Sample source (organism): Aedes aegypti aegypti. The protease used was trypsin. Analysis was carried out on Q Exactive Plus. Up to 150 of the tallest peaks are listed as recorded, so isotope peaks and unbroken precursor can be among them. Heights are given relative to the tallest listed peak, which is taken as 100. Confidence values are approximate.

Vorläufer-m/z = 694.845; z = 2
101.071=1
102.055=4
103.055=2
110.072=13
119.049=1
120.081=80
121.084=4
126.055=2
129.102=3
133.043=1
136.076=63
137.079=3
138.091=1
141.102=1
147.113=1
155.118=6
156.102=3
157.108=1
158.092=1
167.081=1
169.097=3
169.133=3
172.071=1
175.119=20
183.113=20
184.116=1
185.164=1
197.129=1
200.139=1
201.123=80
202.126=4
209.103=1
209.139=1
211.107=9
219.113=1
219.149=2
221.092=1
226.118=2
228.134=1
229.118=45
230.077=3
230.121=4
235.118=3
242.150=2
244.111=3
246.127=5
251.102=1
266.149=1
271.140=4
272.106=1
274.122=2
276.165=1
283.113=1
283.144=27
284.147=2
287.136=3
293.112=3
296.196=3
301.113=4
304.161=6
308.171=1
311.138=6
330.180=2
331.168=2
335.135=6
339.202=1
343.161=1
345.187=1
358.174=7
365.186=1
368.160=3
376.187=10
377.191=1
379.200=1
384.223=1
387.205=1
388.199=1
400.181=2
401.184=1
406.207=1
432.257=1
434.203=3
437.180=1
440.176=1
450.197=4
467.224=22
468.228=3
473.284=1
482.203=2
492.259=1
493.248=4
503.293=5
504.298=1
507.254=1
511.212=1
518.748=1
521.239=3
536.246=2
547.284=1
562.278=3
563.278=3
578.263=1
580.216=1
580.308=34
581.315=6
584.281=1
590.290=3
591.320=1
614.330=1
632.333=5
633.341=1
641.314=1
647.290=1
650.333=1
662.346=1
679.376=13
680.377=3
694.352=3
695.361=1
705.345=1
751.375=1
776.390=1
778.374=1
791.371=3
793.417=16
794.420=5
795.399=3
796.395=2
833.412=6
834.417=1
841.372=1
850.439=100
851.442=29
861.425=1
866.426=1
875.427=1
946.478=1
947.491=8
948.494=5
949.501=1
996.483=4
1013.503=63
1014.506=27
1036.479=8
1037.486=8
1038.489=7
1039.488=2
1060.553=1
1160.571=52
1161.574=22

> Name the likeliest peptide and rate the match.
{"EVFYGNVIYER": "high, 99%"}

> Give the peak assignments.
[(102.06, "a1"), (120.08, "immonium F"), (121.08, "immonium F iso1"), (136.08, "immonium Y"), (137.08, "immonium Y iso1"), (157.11, "y1-H2O"), (158.09, "y1-NH3"), (172.07, "int. GN"), (175.12, "y1"), (201.12, "a2"), (202.13, "a2 iso1"), (211.11, "b2-H2O"), (221.09, "int. YG"), (229.12, "b2"), (230.12, "b2 iso1"), (271.14, "int. GNV"), (283.14, "int. FY-CO"), (284.15, "int. FY-CO iso1"), (287.14, "y2-NH3"), (293.11, "int. YE"), (304.16, "y2"), (311.14, "int. FY"), (335.14, "int. YGN"), (358.17, "b3-H2O"), (368.16, "int. FYG"), (376.19, "b3"), (377.19, "b3 iso1"), (384.22, "int. GNVI"), (434.20, "int. YGNV"), (450.20, "y3-NH3"), (467.22, "y3"), (468.23, "y3 iso1"), (482.20, "int. FYGN"), (507.25, "y8^2+"), (521.24, "b4-H2O"), (563.28, "y4-NH3"), (578.26, "b5-H2O"), (580.31, "y4"), (581.32, "y4 iso1"), (662.35, "y5-NH3"), (679.38, "y5"), (680.38, "y5 iso1"), (776.39, "y6-NH3"), (791.37, "b7-H2O"), (793.42, "y6"), (794.42, "y6 iso1"), (833.41, "y7-NH3"), (834.42, "y7-NH3 iso1"), (850.44, "y7"), (851.44, "y7 iso1"), (996.48, "y8-NH3"), (1013.50, "y8"), (1014.51, "y8 iso1"), (1160.57, "y9"), (1161.57, "y9 iso1")]